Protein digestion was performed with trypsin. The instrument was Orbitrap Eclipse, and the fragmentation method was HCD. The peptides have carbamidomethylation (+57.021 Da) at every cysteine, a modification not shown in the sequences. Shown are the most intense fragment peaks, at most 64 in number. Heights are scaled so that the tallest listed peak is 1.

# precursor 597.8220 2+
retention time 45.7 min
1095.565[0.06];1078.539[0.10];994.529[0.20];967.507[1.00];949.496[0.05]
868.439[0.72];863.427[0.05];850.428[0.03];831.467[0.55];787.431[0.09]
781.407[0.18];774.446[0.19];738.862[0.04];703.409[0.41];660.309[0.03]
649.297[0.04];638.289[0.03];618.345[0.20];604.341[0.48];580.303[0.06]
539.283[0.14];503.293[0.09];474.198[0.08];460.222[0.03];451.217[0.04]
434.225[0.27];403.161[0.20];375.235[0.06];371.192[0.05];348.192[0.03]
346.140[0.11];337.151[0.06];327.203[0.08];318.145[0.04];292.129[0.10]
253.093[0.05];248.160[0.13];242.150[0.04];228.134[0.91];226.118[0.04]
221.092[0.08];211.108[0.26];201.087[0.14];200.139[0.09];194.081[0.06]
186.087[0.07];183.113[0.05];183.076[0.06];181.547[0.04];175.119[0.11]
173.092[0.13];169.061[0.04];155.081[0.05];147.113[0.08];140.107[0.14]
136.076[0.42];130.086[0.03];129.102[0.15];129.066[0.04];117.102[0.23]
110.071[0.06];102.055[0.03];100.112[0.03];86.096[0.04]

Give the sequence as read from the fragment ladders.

Precursor neutral mass is 1193.629 Da (m/z 597.8220, charge state 2+).

The y-ion series, read from the C-terminus, with a start of 19.018 (water plus a proton):
y1 147.113: +128.095 = K
y2 248.160: +101.047 = T
y ion 434.225: +186.065 = maybe W, or A + D, or E + G; order not shown
y ion 618.345: +184.120 = maybe A + L/I; order not shown
y ion 781.407: +163.062 = Y
y ion 868.439: +87.032 = S
y ion 967.507: +99.068 = V
y ion 1095.565: +128.058 = Q
Step from the final y ion to the whole peptide (MH+): 99.07 = V

The b series is read from the N-terminus and starts from a proton (1.007):
b2 228.134: +227.127 = maybe A + R, or L/I + N, or Q + V; order not shown
b3 327.203: +99.069 = V

From these steps alone: VQVSY[184.120][186.065]TK.

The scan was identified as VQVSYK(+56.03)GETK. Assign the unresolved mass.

K(+56.03) accounts for the 184.120 gap (calc. 184.121).
GE accounts for the 186.065 gap (calc. 186.064).
Total: 1193.629 Da calculated, 1193.629 Da from the precursor.

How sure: good
Peak assignments: 147.113 y1 | 248.160 y2 | 434.225 y4 | 618.345 y5 | 781.407 y6 | 868.439 y7 | 967.507 y8 | 1095.565 y9 | 228.134 b2 | 327.203 b3 | 129.102 y1-H2O | 130.086 y1-NH3 | 850.428 y7-H2O | 949.496 y8-H2O | 1078.539 y9-NH3 | 539.283 y9-H2O(2+) | 211.108 b2-NH3 | 200.139 a2 | 242.150 internal K(+56.03)G | 348.192 internal YK(+56.03) | 371.192 internal K(+56.03)GE | 102.055 imm. E | 136.076 imm. Y